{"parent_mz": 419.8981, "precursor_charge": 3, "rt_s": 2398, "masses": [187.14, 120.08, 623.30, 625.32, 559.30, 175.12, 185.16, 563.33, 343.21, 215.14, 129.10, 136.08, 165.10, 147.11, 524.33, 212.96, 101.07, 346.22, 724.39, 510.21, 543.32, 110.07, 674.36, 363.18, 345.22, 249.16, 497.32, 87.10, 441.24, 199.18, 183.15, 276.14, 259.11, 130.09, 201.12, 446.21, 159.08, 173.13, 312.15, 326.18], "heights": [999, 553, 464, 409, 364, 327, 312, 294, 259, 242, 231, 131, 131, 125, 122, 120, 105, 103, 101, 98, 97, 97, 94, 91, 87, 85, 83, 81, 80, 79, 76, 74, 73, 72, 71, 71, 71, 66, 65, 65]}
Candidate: ASSLPTGTSLPAR (confidence 90%)
Calculated mass: 1256.6725 Da | Mass error: +0.0 ppm | Bonds covered: 4 of 12 | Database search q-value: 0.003 | Protein's organism: Bos taurus | Precursor neutral mass: 1256.672 Da
Annotated peaks: 175.12 -> y1 | 343.21 -> y3 | 543.32 -> y5 | 441.24 -> y9-H2O++ | 159.08 -> b2 | 326.18 -> y3-NH3

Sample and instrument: Sample species: Bos taurus. Experimental condition: strain: German Holstein; material: kidney cortex and medulla; medium: total mixed ration, 15% crude protein. The protease used was trypsin. The instrument was Q Exactive HF.